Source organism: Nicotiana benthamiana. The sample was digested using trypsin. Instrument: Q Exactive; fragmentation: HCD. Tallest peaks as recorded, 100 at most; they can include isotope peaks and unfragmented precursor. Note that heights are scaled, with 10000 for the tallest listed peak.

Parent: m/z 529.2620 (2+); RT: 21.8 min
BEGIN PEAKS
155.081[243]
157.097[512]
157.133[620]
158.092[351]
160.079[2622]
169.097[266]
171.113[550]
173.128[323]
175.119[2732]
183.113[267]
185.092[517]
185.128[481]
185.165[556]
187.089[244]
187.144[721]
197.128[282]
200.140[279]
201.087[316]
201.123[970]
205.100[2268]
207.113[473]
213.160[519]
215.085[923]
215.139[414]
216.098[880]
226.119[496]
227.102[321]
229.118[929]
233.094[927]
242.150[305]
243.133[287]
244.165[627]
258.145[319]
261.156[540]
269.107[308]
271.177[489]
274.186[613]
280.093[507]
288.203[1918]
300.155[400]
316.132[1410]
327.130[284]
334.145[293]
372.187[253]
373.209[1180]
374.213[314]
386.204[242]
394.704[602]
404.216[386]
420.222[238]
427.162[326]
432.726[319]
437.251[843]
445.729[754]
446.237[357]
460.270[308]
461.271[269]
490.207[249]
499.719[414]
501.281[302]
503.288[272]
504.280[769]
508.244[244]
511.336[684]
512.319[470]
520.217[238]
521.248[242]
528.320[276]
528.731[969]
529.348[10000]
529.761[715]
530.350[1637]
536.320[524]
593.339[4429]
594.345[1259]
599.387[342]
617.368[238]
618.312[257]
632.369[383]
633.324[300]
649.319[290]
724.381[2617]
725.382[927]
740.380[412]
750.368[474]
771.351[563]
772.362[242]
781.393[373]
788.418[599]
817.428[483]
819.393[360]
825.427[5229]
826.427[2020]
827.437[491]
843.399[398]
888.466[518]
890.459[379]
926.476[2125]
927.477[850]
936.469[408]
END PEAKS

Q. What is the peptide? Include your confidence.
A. MTTMGVYVR (0.99)

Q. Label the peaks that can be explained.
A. 825.427 y(7)+; 593.339 y(5)+; 175.119 y(1)+; 724.381 y(6)+; 205.100 a(2)+; 926.476 y(8)+; 826.427 y(7)+ iso1; 316.132 b(3)-H2O+; 594.345 y(5)+ iso1; 233.094 b(2)+; 725.382 y(6)+ iso1; 215.085 b(2)-H2O+; 927.477 y(8)+ iso1; 437.251 y(3)+; 274.186 y(2)+; 536.320 y(4)+; 157.097 int(GV); 827.437 y(7)+ iso2; 404.216 y(7)-H2O++; 158.092 y(1)-NH3+; 334.145 b(3)+; 420.222 y(3)-NH3+

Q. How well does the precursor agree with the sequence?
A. The expected m/z is 529.2621, making the error -0.2 ppm.